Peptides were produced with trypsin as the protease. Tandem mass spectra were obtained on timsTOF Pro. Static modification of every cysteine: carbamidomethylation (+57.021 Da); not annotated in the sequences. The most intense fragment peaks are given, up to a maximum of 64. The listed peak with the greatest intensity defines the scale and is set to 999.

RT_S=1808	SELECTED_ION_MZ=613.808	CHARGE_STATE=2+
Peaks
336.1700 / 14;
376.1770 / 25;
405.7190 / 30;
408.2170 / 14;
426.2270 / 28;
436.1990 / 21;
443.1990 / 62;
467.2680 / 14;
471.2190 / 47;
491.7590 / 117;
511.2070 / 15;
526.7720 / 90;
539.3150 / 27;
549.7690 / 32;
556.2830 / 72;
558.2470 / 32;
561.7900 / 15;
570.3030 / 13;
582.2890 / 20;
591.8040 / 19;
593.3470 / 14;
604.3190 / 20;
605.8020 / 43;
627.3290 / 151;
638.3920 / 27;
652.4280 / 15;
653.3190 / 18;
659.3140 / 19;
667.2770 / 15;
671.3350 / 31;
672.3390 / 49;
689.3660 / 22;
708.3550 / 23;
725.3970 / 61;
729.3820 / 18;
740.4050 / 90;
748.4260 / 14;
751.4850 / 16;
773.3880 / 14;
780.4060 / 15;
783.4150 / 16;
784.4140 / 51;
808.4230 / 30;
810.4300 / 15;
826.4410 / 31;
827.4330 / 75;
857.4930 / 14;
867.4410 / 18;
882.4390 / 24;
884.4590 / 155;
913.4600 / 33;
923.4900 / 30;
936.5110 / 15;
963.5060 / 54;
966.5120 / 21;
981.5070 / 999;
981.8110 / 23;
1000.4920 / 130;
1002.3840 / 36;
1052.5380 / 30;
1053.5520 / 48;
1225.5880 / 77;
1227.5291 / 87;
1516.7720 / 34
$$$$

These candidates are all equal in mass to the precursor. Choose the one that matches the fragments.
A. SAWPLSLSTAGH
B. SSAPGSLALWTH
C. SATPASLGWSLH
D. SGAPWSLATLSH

The answer is B. The b and y ion matches total 2 for A, 12 for B, 1 for C and 1 for D.

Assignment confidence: probable, 95%
Assigned peaks: {"y3": 443.1990, "y10^2": 526.7720, "int. PGSLAL": 539.3150, "y4": 556.2830, "y11^2": 570.3030, "b7-H2O": 582.2890, "y5": 627.3290, "b8-H2O": 653.3190, "b8": 671.3350, "y6": 740.4050, "b9": 784.4140, "y7": 827.4330, "y8": 884.4590, "y9-H2O": 963.5060, "y9": 981.5070, "y10": 1052.5380}